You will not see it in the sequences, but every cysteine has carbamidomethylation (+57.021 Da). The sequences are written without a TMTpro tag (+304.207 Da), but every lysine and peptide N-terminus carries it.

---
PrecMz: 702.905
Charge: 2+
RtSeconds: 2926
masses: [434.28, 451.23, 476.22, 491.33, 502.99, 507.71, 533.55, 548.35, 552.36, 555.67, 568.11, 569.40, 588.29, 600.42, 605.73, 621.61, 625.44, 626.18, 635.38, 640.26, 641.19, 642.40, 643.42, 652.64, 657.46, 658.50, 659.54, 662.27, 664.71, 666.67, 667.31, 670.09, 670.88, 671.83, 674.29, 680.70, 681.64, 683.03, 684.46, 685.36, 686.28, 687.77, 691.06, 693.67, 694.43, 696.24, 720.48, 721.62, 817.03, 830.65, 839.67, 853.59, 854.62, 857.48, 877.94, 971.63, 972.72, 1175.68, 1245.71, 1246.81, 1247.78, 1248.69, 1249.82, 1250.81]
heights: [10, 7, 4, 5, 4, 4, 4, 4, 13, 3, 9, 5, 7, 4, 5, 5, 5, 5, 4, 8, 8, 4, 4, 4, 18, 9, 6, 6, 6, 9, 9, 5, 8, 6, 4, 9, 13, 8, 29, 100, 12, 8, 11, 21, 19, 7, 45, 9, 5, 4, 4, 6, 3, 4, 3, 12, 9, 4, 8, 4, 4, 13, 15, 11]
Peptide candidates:
1. EGGHPATK, almost certain
PTMs: only the fixed ones
Formula: C49[13C]14H103N13[15N]4O18
Theoretical neutral mass: 1403.8018 Da
Explained intensity: 40%
From protein: BCL-6 corepressor (BCOR, Q6W2J9)
Taxon: Homo sapiens
Observed mass: 1403.795 Da
Order not shown by the fragments: P5-A6
Assigned peaks: 434.28 = b1 | 451.23 = y1 | 491.33 = b2 | 548.35 = b3 | 552.36 = y2 | 667.31 = b4-H2O | 685.36 = b4 | 686.28 = b4 13C | 720.48 = y4 | 721.62 = y4 13C | 853.59 = b6 | 854.62 = b6 13C | 857.48 = y5 | 971.63 = y7 | 972.72 = y7 13C

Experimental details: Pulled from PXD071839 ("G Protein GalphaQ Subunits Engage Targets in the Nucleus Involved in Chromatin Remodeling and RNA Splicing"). Material from Homo sapiens was analysed. Proteolysis was carried out with trypsin. Instrument: Orbitrap Fusion (fragmentation by CID). Expect fragment mass errors of up to 0.5 m/z.